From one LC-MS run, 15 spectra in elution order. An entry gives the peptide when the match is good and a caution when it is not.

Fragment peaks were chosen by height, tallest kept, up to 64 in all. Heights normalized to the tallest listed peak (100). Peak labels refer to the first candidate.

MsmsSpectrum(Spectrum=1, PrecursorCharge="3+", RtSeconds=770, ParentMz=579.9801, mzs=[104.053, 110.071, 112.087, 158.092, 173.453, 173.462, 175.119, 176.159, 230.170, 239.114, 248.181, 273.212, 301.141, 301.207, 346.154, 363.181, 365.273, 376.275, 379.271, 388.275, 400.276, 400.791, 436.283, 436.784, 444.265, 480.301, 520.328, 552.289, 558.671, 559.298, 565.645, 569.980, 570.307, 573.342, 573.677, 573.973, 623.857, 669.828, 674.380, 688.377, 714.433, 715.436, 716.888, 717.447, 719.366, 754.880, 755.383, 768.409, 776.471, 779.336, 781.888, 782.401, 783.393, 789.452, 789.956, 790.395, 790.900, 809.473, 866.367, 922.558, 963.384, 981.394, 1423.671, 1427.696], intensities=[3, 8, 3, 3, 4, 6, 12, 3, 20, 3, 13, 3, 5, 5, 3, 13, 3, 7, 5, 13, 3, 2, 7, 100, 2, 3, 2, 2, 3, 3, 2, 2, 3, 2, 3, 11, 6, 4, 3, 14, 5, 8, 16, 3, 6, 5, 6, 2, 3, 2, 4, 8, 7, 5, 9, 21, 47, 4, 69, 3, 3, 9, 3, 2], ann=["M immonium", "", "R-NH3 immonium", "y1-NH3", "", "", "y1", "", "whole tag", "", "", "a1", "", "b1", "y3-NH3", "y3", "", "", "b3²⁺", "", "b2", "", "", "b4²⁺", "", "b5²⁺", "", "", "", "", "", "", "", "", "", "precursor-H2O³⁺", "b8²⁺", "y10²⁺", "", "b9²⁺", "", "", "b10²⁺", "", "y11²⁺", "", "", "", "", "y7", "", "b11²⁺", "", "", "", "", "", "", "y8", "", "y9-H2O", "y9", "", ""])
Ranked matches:
#1 [TMT6plex]-AVK[TMT6plex]N[Deamidated]SAESEGMR [0.99]
Precursor error: +3.0 ppm
Backbone bonds with an ion: 9 of 11
Protein's organism: Homo sapiens

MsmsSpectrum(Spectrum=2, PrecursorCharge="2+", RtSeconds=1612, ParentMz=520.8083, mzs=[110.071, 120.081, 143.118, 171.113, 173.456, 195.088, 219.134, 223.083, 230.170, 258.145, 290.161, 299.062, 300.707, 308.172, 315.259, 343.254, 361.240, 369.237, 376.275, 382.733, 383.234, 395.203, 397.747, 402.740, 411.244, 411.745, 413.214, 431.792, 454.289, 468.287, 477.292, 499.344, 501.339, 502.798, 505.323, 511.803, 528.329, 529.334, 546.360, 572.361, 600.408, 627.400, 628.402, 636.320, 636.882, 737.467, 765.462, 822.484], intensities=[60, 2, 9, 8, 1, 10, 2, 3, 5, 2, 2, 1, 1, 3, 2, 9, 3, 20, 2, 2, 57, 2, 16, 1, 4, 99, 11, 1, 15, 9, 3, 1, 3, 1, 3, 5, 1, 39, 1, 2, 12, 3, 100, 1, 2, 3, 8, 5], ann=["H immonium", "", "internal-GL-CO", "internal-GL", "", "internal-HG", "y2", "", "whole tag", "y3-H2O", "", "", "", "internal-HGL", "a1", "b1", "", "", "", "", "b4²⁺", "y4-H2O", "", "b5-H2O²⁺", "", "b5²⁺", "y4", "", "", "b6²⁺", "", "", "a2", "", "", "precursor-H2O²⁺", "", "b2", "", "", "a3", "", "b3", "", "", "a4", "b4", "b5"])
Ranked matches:
#1 [TMT6plex]-LWVHGLS [0.95]
Precursor error: +0.3 ppm
Backbone bonds with an ion: 6 of 6
Cleavage: one end was not made by the enzyme

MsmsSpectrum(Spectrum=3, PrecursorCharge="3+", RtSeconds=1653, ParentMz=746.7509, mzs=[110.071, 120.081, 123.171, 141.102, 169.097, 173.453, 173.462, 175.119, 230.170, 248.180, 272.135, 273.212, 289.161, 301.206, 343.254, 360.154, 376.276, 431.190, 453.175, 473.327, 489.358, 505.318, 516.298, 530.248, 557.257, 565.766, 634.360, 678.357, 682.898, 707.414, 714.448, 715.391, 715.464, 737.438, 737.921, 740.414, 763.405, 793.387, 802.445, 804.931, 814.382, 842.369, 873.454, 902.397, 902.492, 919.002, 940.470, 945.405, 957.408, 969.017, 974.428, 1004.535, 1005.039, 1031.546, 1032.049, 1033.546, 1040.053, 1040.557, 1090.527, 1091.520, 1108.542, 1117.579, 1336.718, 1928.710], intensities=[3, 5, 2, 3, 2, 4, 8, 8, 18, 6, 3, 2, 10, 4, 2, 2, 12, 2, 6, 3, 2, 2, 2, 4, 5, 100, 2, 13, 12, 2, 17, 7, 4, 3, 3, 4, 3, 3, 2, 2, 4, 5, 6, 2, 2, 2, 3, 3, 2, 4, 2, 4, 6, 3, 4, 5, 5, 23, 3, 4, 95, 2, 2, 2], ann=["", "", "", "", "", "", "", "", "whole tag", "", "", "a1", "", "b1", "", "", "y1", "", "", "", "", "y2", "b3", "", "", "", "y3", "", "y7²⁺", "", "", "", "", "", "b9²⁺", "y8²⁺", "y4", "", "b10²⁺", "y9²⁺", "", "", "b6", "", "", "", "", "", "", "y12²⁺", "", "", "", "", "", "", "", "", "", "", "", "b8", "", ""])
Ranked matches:
#1 [TMT6plex]-ATNLEDMLK[TMT6plex]EEEK[TMT6plex] with an M+1 precursor [0.90]
Backbone bonds with an ion: 10 of 12
Protein's organism: Homo sapiens

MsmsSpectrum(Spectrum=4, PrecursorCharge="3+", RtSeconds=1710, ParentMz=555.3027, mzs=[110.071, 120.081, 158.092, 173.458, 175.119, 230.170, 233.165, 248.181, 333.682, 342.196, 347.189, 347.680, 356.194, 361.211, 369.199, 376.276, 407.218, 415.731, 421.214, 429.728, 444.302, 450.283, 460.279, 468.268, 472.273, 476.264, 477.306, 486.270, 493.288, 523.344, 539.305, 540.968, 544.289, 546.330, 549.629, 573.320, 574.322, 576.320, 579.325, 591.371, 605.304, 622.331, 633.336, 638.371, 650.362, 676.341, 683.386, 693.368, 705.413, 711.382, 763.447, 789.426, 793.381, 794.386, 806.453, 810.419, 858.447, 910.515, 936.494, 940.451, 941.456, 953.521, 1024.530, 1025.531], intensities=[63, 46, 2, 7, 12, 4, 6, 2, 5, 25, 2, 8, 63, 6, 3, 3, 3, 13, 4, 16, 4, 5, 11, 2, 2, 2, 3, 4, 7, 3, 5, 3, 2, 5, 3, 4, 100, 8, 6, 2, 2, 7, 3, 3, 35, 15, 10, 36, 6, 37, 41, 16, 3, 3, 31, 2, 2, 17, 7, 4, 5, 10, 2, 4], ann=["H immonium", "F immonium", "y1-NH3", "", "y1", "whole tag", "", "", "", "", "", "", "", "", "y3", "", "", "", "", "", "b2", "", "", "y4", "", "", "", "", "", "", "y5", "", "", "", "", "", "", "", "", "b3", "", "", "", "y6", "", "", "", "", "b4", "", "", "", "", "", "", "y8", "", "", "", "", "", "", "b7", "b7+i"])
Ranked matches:
#1 [TMT6plex]-TIFNFGDVAVGHR with an M+2 precursor [0.90]
Backbone bonds with an ion: 9 of 12
Protein's organism: Homo sapiens

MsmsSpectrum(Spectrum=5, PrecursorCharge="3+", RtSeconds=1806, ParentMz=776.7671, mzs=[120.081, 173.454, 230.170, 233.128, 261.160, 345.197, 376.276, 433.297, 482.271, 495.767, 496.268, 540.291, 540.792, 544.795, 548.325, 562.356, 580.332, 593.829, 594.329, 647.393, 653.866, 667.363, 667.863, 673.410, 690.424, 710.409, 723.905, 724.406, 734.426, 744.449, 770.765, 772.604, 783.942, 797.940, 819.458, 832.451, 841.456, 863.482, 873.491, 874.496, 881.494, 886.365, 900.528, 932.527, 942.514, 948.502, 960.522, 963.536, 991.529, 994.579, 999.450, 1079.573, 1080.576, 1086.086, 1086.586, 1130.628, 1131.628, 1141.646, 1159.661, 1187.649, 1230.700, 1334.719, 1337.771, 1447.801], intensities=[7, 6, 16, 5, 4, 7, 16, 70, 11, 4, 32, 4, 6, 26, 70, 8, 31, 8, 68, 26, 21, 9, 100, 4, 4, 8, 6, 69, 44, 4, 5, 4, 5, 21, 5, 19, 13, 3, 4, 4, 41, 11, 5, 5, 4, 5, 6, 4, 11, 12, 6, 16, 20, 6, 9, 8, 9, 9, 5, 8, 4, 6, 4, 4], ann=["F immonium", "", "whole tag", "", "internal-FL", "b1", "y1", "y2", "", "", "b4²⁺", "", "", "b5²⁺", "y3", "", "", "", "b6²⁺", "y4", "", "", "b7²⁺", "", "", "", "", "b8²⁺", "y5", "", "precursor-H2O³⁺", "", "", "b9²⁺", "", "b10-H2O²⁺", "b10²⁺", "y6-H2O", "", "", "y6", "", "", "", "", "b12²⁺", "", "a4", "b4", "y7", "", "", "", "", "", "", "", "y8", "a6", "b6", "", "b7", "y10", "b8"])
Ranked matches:
#1 [TMT6plex]-DK[TMT6plex]C[Carbamidomethyl]EPVFLFSVN[Deamidated]GK[TMT6plex] [0.99]
Precursor error: -0.4 ppm
Backbone bonds with an ion: 11 of 13
Protein's organism: Homo sapiens

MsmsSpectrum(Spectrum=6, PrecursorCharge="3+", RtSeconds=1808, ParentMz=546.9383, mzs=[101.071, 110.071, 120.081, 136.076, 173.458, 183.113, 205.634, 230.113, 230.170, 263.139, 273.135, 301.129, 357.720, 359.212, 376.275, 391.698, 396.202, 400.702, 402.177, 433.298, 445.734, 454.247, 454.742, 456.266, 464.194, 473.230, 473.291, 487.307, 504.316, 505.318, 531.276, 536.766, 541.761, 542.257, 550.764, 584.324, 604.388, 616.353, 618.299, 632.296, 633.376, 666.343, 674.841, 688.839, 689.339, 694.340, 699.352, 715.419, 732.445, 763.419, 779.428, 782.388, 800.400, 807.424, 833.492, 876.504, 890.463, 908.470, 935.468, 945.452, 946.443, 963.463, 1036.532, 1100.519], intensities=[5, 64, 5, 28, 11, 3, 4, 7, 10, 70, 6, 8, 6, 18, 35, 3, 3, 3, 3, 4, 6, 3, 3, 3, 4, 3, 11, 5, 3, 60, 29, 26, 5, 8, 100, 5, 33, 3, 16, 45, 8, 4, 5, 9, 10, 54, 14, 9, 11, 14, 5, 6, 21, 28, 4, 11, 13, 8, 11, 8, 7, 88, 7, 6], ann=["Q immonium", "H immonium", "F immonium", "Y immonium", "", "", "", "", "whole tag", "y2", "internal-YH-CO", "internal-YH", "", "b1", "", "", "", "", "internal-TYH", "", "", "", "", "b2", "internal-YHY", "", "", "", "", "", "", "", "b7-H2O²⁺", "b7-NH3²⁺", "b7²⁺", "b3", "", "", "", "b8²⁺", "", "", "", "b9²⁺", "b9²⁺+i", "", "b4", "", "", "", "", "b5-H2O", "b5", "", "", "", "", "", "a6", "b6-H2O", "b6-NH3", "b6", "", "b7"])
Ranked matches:
#1 [TMT6plex]-EPQDTYHYLPF [0.99]
Precursor error: +0.1 ppm
Backbone bonds with an ion: 9 of 10
Protein's organism: Homo sapiens
Cleavage: one end was not made by the enzyme

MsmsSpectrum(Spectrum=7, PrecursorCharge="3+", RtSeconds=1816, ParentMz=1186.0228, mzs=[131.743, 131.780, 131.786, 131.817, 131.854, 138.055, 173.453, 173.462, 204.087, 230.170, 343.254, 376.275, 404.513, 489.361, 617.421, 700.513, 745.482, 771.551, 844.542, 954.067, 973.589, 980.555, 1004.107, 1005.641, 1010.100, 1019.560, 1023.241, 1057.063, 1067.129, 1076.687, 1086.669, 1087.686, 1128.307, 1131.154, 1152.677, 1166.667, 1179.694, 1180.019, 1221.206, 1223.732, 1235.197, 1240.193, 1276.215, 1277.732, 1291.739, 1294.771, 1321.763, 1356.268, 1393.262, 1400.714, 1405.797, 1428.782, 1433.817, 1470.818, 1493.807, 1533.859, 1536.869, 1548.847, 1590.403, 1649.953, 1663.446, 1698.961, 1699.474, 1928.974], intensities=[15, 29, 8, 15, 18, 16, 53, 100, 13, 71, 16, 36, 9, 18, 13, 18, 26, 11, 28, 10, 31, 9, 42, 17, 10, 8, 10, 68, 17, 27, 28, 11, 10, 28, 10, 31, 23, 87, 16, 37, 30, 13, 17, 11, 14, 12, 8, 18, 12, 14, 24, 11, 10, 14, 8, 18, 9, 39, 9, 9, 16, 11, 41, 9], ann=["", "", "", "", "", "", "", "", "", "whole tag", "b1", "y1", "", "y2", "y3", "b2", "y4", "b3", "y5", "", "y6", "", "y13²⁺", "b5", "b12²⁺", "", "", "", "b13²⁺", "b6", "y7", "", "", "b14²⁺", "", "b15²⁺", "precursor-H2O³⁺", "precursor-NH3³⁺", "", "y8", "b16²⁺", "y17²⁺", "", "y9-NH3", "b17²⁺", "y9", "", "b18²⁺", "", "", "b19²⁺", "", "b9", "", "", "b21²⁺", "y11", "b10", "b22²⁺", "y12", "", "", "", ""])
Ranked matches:
#1 [TMT6plex]-LK[TMT6plex]ASFAPMEDK[TMT6plex]LNQAHLEVQQLK[TMT6plex] with an M+1 precursor [0.99]
Backbone bonds with an ion: 19 of 22
Protein's organism: Homo sapiens

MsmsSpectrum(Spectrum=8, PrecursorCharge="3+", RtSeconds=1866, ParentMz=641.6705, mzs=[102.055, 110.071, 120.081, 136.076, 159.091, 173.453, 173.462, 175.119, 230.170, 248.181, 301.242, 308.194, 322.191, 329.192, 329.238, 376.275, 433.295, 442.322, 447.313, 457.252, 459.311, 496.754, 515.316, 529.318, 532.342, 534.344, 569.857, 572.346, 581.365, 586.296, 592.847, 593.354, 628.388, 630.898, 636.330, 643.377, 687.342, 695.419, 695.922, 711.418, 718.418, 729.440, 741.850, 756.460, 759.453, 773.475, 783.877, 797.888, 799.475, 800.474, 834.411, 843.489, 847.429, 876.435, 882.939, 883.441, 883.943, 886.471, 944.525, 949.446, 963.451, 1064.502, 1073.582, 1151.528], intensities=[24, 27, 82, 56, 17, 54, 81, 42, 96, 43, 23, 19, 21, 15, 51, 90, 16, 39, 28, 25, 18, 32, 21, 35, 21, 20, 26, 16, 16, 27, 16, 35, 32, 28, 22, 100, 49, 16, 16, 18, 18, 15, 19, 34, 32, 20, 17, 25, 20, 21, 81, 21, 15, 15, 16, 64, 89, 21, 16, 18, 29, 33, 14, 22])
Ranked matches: none found

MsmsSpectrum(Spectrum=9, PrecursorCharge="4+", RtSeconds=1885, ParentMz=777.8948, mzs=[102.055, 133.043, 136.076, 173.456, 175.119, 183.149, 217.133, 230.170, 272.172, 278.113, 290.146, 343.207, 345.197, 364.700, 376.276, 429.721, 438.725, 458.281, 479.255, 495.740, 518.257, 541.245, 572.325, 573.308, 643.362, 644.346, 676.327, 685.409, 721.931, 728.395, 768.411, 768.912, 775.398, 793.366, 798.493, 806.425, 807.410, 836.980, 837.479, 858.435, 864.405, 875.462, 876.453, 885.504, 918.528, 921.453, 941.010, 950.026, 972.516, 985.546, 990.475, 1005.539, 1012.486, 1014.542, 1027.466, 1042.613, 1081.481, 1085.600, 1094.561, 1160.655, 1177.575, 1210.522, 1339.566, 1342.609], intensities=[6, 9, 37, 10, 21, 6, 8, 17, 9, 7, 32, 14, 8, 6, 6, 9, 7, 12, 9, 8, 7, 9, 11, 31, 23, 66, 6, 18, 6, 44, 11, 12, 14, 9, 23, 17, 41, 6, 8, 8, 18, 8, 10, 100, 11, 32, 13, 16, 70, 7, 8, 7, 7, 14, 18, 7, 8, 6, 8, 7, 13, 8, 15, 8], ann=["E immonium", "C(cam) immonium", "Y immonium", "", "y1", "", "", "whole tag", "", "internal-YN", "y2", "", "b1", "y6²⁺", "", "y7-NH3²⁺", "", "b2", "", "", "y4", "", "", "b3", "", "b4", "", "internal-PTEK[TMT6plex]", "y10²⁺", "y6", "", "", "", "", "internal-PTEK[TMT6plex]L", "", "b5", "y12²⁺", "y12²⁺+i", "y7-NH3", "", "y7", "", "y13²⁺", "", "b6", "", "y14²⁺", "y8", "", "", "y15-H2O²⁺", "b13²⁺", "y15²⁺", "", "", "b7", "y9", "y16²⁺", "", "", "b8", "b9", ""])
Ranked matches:
#1 [TMT6plex]-DIN[Deamidated]AYNC[Carbamidomethyl]EEPTEK[TMT6plex]LPFPIIDDR [0.95]
Precursor error: -0.8 ppm
Backbone bonds with an ion: 18 of 21
Protein's organism: Homo sapiens

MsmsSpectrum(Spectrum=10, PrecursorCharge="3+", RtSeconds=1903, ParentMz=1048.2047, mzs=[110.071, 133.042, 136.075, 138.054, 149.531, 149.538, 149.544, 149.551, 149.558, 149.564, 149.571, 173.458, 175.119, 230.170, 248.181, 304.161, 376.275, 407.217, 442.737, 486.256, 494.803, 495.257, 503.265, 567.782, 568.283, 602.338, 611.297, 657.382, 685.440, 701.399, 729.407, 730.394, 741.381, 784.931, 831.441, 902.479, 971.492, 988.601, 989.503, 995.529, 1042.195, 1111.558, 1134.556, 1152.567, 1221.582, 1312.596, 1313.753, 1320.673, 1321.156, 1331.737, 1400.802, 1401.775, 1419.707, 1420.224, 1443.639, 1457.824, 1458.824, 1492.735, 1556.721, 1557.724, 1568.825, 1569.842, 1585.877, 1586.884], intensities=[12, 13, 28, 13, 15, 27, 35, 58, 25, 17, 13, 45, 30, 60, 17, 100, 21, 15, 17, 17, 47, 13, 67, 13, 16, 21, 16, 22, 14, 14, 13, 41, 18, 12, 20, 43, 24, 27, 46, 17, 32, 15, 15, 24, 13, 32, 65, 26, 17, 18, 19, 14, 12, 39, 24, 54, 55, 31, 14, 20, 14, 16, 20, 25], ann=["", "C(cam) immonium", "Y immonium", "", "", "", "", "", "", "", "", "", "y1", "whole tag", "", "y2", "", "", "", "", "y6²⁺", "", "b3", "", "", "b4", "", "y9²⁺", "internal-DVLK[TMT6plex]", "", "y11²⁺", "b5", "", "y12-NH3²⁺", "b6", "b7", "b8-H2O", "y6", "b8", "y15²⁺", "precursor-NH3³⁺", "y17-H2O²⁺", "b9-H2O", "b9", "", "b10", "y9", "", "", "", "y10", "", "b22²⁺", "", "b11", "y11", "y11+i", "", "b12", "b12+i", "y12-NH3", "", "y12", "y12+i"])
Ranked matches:
#1 [TMT6plex]-TGDVQTASYC[Carbamidomethyl]MLQGSPLDVLK[TMT6plex]DER with an M+1 precursor [0.90]
Backbone bonds with an ion: 16 of 23
Protein's organism: Homo sapiens

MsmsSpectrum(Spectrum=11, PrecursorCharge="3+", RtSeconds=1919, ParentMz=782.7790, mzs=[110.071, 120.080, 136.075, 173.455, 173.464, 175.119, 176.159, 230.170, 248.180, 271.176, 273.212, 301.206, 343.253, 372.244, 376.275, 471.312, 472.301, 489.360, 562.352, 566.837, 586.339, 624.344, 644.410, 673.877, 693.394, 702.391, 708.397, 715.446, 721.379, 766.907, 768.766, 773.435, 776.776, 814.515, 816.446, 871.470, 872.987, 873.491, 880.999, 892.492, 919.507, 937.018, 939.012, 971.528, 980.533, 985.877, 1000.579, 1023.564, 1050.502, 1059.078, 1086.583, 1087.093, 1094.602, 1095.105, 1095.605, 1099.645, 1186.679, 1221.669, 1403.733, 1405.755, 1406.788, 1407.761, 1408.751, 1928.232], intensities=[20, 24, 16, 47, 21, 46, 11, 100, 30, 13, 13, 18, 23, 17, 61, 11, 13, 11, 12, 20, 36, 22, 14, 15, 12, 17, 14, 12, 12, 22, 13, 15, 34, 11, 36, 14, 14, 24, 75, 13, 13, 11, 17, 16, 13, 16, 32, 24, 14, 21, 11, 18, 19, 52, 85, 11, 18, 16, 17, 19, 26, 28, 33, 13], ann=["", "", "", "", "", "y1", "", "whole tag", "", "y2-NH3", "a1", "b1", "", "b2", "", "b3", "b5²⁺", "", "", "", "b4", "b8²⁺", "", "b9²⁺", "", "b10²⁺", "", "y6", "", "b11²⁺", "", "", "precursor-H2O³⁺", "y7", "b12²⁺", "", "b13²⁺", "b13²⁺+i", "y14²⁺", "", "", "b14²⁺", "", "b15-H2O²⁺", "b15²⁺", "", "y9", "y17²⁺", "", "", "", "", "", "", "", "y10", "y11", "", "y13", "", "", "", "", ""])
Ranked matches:
#1 [TMT6plex]-AAVDK[TMT6plex]GC[Carbamidomethyl]SVGEVLQSVLR [0.99]
Precursor error: +0.4 ppm
Backbone bonds with an ion: 15 of 17
Protein's organism: Homo sapiens
Cleavage: one end was not made by the enzyme

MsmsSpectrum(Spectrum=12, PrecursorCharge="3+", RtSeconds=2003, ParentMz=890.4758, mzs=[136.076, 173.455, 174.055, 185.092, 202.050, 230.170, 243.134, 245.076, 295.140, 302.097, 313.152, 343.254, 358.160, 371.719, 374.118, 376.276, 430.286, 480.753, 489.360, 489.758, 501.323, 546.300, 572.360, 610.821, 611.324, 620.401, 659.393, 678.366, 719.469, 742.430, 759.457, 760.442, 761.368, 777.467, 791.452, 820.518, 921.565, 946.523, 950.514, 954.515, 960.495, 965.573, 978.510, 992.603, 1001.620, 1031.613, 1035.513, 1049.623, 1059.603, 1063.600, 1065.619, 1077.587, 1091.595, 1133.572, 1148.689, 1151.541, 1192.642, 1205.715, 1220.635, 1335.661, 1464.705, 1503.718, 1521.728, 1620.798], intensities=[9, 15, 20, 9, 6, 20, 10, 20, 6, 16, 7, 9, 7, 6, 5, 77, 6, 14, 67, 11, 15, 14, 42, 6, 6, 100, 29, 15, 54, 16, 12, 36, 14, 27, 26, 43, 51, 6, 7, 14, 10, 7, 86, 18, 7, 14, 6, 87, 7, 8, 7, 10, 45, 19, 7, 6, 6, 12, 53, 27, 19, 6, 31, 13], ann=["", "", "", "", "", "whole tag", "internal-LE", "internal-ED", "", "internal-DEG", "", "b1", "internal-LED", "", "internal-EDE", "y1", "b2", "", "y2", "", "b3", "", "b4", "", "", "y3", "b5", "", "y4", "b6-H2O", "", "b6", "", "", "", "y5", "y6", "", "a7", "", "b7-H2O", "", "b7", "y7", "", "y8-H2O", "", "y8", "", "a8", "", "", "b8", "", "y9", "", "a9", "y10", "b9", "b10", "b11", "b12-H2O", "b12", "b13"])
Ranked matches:
#1 [TMT6plex]-LSAASTW[Dioxidation]LEDEGVGATTVMLK[TMT6plex] [0.90]
Precursor error: +0.8 ppm
Backbone bonds with an ion: 20 of 20
Protein's organism: Homo sapiens

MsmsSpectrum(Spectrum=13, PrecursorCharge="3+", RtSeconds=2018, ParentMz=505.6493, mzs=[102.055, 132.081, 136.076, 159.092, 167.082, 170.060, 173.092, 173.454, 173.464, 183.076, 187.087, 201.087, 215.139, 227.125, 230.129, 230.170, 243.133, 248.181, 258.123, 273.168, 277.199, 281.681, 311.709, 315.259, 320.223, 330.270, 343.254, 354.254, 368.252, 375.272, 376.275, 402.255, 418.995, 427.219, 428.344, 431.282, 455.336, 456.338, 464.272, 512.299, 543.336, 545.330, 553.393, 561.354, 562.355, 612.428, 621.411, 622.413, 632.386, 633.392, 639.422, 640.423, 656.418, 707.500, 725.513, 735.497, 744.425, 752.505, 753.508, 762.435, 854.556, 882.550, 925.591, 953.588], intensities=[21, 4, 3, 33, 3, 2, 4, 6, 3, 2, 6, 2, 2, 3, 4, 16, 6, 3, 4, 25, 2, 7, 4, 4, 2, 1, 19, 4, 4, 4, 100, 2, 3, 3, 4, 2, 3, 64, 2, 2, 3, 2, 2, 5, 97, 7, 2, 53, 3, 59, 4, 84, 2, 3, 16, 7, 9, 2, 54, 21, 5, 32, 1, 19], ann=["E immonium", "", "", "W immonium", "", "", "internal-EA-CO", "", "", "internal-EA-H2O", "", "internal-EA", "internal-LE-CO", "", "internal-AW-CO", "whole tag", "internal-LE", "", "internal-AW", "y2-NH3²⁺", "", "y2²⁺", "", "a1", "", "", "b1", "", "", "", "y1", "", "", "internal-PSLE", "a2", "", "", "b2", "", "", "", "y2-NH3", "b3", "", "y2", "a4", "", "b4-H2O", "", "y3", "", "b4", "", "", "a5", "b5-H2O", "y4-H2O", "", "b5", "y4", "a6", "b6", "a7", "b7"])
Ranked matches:
#1 [TMT6plex]-LLPSLEAWK[TMT6plex] [0.99]
Precursor error: -0.9 ppm
Backbone bonds with an ion: 8 of 8
Protein's organism: Homo sapiens
Cleavage: one end was not made by the enzyme

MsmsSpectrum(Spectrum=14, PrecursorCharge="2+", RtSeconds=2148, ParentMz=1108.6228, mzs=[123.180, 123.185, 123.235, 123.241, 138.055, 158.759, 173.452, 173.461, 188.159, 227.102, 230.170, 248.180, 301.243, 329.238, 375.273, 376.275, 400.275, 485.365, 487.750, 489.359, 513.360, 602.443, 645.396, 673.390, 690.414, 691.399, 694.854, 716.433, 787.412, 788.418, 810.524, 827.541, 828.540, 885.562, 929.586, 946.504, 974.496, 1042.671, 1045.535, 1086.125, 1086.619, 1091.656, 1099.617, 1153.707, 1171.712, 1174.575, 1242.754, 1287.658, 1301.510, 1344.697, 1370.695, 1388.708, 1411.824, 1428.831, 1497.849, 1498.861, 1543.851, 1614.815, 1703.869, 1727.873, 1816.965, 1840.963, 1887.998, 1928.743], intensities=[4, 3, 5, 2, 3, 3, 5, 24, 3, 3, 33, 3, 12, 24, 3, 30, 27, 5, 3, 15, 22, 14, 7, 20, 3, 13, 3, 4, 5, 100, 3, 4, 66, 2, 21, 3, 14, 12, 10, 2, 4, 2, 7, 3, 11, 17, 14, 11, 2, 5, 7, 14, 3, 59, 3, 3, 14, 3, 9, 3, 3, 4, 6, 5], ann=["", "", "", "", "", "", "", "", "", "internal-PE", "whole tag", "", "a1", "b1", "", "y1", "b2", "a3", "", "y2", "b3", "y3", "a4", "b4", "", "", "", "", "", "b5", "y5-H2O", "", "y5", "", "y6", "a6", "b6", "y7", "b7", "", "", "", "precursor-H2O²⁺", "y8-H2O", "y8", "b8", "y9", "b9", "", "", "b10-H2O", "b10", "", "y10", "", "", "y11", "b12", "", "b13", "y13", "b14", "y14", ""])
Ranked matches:
#1 [TMT6plex]-VALC[Carbamidomethyl]N[Deamidated]WAELTPELLK[TMT6plex] [0.99]
Precursor error: -0.8 ppm
Backbone bonds with an ion: 13 of 14
Protein's organism: Homo sapiens

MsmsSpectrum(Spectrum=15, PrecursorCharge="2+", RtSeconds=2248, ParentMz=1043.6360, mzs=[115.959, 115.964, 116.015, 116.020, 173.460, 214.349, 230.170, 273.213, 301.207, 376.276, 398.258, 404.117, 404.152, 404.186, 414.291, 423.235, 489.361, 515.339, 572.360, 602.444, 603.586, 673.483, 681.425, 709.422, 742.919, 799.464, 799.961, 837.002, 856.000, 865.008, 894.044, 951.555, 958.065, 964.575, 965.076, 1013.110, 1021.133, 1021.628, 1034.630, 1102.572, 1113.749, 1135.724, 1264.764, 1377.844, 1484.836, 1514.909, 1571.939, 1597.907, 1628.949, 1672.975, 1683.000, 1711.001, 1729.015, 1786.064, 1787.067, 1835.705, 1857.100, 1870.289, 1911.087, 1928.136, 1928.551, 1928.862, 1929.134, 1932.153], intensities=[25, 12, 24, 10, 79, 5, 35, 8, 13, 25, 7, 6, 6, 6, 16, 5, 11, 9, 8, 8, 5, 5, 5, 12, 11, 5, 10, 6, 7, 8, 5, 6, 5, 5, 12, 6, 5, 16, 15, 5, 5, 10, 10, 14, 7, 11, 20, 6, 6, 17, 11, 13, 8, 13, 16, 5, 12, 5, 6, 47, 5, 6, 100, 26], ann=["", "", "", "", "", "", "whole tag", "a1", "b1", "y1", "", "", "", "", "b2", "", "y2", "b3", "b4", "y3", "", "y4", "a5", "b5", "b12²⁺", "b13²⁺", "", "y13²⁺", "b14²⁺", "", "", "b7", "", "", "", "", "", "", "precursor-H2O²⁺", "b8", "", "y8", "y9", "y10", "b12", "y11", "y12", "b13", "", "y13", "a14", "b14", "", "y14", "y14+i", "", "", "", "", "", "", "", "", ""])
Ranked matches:
#1 [TMT6plex]-ALTGHLEEVVLALLK[TMT6plex] with a sodium ion in place of a proton (+21.982 Da); the site is not settled [0.90]
Protein's organism: Homo sapiens

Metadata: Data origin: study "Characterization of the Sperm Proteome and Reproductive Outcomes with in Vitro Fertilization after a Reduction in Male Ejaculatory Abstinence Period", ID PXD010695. The material is from Homo sapiens. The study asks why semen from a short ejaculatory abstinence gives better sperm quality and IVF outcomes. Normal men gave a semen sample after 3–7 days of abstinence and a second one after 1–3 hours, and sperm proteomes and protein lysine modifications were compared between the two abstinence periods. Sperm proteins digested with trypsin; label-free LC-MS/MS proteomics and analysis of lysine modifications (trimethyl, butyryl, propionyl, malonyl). Sample details: material: sperm from semen; clinical group: normal. Protein cleavage by trypsin. Fragmentation: HCD; instrument: Orbitrap Fusion.